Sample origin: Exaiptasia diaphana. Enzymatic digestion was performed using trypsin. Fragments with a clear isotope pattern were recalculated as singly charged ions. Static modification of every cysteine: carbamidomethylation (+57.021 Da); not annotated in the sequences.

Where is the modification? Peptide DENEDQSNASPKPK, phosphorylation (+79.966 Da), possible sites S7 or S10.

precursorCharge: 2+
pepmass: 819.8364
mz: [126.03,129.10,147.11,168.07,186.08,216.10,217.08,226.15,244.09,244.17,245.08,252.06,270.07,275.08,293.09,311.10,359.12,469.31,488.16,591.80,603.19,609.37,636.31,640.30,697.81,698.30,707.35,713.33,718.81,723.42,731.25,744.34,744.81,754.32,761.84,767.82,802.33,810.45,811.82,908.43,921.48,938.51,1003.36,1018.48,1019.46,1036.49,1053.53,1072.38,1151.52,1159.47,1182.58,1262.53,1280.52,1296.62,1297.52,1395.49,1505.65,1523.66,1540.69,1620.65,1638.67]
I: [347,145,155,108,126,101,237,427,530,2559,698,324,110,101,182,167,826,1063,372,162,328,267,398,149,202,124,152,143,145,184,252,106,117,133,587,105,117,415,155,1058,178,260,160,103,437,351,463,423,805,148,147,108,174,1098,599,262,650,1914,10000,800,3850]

The modification is on S10: DENEDQSNAS[+79.9663]PKPK. When tested against y5 at 636.31, y6 at 707.35 and b9 at 1003.36, the placement at S10 holds and the placement at S7 does not.

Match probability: 99%
Peaks accounted for:
y1-H2O 129.10
y1 147.11
int QS 216.10
a2 217.08
y2-H2O 226.15
int EN 244.09
y2 244.17
b2 245.08
b3 359.12
y4 469.31
b4 488.16
y11-H3PO4^2+ 591.80
b5 603.19
y6-H3PO4 609.37
y5 636.31
y12^2+ 697.81
y6 707.35
y13-H3PO4^2+ 713.33
y7-H3PO4 723.42
b6 731.25
y8-H3PO4 810.45
y8 908.43
y9-H3PO4 938.51
b9 1003.36
y9-NH3 1019.46
y9 1036.49
y10-H3PO4 1053.53
b10-H3PO4 1072.38
y10 1151.52
y11-H3PO4 1182.58
y12-H3PO4 1296.62
b12-H3PO4 1297.52
prec 1638.67